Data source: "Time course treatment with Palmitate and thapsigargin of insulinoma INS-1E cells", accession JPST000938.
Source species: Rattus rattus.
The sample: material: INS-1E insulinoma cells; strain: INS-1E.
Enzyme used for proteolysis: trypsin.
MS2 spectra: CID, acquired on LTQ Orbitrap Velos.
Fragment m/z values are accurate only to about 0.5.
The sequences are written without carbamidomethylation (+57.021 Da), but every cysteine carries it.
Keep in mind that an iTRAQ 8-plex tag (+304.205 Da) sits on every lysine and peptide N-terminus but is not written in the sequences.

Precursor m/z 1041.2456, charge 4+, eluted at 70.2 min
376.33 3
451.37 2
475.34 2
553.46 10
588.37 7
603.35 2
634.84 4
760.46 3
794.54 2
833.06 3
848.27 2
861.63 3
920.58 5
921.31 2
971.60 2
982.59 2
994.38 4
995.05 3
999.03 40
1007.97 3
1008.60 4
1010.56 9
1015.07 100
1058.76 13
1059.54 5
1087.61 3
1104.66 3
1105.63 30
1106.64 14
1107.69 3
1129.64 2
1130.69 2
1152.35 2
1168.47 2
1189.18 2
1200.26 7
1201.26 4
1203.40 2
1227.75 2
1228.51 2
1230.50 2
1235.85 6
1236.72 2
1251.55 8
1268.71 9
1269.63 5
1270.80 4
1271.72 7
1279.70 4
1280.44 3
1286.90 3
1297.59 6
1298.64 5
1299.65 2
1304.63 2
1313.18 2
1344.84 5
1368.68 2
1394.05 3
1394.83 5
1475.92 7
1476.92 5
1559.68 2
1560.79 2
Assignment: AVQGM[Oxidation]LDFDYVCSRDEPSVAAM[Dioxidation]VYPFTGDHK (confidence 0.70)
Labelled peaks: b1 at 376.33; y1 at 451.37; b2 at 475.34; y7^2 at 553.46; y2 at 588.37; b3 at 603.35; y8^2 at 634.84; y4 at 760.46; y5 at 861.63; b6 at 920.58; y6 at 1008.60; y7-H2O at 1087.61; y7 at 1105.63; y7 M+1 at 1106.64; y8 at 1268.71; y8 M+1 at 1269.63; b9-H2O at 1279.70; b9 at 1297.59; b9 M+1 at 1298.64; b11 at 1559.68; b11 M+1 at 1560.79